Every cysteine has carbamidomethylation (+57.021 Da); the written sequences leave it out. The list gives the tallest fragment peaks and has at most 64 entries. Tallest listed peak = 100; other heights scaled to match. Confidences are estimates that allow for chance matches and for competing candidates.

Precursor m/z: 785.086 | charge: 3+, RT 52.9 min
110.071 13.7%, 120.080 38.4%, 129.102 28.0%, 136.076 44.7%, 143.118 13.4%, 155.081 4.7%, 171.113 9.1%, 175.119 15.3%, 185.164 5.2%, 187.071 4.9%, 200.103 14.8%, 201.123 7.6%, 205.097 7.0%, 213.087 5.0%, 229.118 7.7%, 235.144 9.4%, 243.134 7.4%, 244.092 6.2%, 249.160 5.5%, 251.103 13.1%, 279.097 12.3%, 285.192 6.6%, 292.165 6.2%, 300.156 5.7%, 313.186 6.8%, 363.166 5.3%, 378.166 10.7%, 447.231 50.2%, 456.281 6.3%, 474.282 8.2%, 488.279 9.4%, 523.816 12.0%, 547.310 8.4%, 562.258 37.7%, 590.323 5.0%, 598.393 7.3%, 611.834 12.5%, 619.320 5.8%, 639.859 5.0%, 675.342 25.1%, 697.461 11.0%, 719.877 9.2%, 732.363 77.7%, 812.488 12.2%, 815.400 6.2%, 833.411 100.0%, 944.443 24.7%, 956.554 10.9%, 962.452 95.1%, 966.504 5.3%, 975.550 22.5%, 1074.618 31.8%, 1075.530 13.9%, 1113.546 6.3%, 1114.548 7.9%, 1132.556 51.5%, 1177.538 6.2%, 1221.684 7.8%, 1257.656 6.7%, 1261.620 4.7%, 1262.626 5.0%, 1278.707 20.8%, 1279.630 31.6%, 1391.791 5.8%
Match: KIKDLVDYVFGIETGLDSNAR (confidence 99%)
PTMs: none; Intensity explained: 80%; Bond coverage: 14 of 20; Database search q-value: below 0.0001; Neutral mass: 2352.236 Da
Fragment annotation:
ion	m/z
y_1	175.119
y_4	447.231
y_5	562.258
y_6	675.342
y_7	732.363
y_8	833.411
y_9	962.452
y_10	1075.530
y_11	1132.556
y_12	1279.630
b_5	598.393
b_6	697.461
b_7	812.488
b_8	975.550
b_8++	488.279
b_9	1074.618
b_10	1221.684
b_11	1278.707
b_11++	639.859
b_12	1391.791
y_8-H2O	815.400
y_9-H2O	944.443
y_11-H2O	1114.548
y_12-H2O	1261.620
int GI-CO	143.118
int GI	171.113
int DL-CO	201.123
int FG	205.097
int DL	229.118
int IE	243.134
int DY-CO	251.103
int DY	279.097
int GIE	300.156
int VDY	378.166
int KDLV	456.281
imm(F)	120.080
imm(Y)	136.076
y_12-H2O iso1	1262.626

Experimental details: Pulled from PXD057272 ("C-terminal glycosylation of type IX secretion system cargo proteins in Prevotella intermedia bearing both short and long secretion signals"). The sample was prepared from Prevotella intermedia ATCC 25611 = DSM 20706. Sample details: strain: ATCC 25611; medium: brain-heart infusion and tryptic soy broth with hemin, vitamin K and cysteine; time: 24 h growth. Digest: trypsin. The instrument in this experiment was Orbitrap Fusion Lumos.